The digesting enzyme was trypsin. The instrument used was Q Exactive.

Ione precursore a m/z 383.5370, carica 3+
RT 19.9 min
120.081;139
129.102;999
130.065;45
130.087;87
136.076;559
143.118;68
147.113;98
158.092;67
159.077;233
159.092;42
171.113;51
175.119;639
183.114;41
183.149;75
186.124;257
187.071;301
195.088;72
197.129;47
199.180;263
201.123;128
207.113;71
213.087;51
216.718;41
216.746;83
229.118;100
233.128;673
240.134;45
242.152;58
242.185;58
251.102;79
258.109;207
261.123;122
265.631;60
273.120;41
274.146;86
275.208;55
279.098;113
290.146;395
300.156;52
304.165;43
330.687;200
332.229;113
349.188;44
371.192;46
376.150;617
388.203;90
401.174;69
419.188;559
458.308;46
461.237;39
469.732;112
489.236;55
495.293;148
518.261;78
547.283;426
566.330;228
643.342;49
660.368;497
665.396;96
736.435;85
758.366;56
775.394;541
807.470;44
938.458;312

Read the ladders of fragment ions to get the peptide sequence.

Precursor neutral mass is 1147.589 Da (m/z 383.5370, charge state 3+).

y series, C-terminal residue first, counted from water plus a proton (19.018):
y1 175.119: +156.101 = R
y2 290.146: +115.027 = D
y3 419.188: +129.042 = E
y4 547.283: +128.095 = K
y5 660.368: +113.085 = L/I
y6 775.394: +115.026 = D
y7 938.458: +163.064 = Y
Remaining mass between the last y ion and MH+: 210.14 = maybe L/I + P; order not shown

Putting the steps together: [gap 210.14]YDLKEDR. This is not a full sequence. Any L could be I.

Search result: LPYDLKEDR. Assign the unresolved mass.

LP weighs 210.137, for the gap of 210.14.
Total: 1147.587 Da calculated, 1147.589 Da from the precursor.

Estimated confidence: 99%
Assigned peaks: imm. Y (136.08) | y1-NH3+ (158.09) | y1+ (175.12) | a2+ (183.15) | int(DL-CO) (201.12) | int(DL) (229.12) | int(PY-CO) (233.13) | int(LK) (242.19) | int(YD-CO) (251.10) | int(PY) (261.12) | y4-NH3++ (265.63) | y2-NH3+ (273.12) | y4++ (274.15) | int(YD) (279.10) | y2+ (290.15) | y5++ (330.69) | int(PYD) (376.15) | y6++ (388.20) | y3-H2O+ (401.17) | y3+ (419.19) | a4+ (461.24) | y7++ (469.73) | b4+ (489.24) | y8++ (518.26) | y4+ (547.28) | y5-NH3+ (643.34) | y5+ (660.37) | y6-NH3+ (758.37) | y6+ (775.39) | y7+ (938.46)